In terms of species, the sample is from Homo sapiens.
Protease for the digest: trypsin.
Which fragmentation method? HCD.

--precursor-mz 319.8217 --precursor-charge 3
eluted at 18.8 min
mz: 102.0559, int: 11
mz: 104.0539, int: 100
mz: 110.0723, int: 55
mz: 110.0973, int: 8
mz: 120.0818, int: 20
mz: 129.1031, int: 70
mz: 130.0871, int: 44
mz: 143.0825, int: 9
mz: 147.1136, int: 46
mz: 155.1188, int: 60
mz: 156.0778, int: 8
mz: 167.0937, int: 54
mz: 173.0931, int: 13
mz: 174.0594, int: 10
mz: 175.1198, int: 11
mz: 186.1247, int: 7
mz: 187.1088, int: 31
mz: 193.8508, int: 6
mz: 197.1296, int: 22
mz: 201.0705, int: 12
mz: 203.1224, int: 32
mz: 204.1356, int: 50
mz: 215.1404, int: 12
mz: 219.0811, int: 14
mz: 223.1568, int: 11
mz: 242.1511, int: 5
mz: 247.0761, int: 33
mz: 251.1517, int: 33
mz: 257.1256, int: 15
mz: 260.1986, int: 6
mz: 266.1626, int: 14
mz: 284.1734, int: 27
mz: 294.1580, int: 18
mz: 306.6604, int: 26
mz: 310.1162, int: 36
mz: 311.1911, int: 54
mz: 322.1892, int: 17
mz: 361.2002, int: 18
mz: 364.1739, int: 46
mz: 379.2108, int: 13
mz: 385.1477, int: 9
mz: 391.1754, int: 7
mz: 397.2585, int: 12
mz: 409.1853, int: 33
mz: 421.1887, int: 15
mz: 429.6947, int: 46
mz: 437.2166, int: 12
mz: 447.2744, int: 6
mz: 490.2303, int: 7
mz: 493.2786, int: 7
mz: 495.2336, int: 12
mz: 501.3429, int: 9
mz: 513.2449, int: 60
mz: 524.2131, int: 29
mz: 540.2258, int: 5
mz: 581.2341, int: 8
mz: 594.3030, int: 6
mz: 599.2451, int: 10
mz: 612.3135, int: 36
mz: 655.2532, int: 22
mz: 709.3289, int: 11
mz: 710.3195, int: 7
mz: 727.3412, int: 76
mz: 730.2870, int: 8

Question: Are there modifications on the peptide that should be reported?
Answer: Nope.

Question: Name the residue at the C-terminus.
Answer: K = lysine.

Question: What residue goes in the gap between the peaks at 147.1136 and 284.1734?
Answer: It works out to 137.0598, which fits histidine (H) (residue mass 137.0589).

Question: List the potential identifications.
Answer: VMDVNDHK, probability 99%

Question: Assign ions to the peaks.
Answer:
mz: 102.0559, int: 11 ?
mz: 104.0539, int: 100 Imm-M
mz: 110.0723, int: 55 Imm-H
mz: 110.0973, int: 8 ?
mz: 120.0818, int: 20 ?
mz: 129.1031, int: 70 y1-18
mz: 130.0871, int: 44 y1-17
mz: 143.0825, int: 9 ?
mz: 147.1136, int: 46 y1
mz: 155.1188, int: 60 ?
mz: 156.0778, int: 8 ?
mz: 167.0937, int: 54 ?
mz: 173.0931, int: 13 ?
mz: 174.0594, int: 10 ?
mz: 175.1198, int: 11 ?
mz: 186.1247, int: 7 ?
mz: 187.1088, int: 31 ?
mz: 193.8508, int: 6 ?
mz: 197.1296, int: 22 ?
mz: 201.0705, int: 12 ?
mz: 203.1224, int: 32 a2
mz: 204.1356, int: 50 ?
mz: 215.1404, int: 12 ?
mz: 219.0811, int: 14 MD-28 internal
mz: 223.1568, int: 11 ?
mz: 242.1511, int: 5 ?
mz: 247.0761, int: 33 MD internal
mz: 251.1517, int: 33 ?
mz: 257.1256, int: 15 y4(2+)
mz: 260.1986, int: 6 ?
mz: 266.1626, int: 14 y2-18
mz: 284.1734, int: 27 y2
mz: 294.1580, int: 18 ?
mz: 306.6604, int: 26 y5(2+)
mz: 310.1162, int: 36 ?
mz: 311.1911, int: 54 ?
mz: 322.1892, int: 17 ?
mz: 361.2002, int: 18 ?
mz: 364.1739, int: 46 y6(2+)
mz: 379.2108, int: 13 ?
mz: 385.1477, int: 9 ?
mz: 391.1754, int: 7 ?
mz: 397.2585, int: 12 ?
mz: 409.1853, int: 33 ?
mz: 421.1887, int: 15 ?
mz: 429.6947, int: 46 y7(2+)
mz: 437.2166, int: 12 ?
mz: 447.2744, int: 6 ?
mz: 490.2303, int: 7 ?
mz: 493.2786, int: 7 ?
mz: 495.2336, int: 12 y4-18
mz: 501.3429, int: 9 ?
mz: 513.2449, int: 60 y4
mz: 524.2131, int: 29 ?
mz: 540.2258, int: 5 ?
mz: 581.2341, int: 8 ?
mz: 594.3030, int: 6 y5-18
mz: 599.2451, int: 10 ?
mz: 612.3135, int: 36 y5
mz: 655.2532, int: 22 ?
mz: 709.3289, int: 11 y6-18
mz: 710.3195, int: 7 y6-17
mz: 727.3412, int: 76 y6
mz: 730.2870, int: 8 ?

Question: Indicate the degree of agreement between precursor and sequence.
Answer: A theoretical m/z of 319.8201 puts the error at +4.9 ppm.

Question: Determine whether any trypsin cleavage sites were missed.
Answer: None were missed.

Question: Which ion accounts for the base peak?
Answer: m/z 104.0539 is identified as Imm-M, representing the immonium ion of methionine.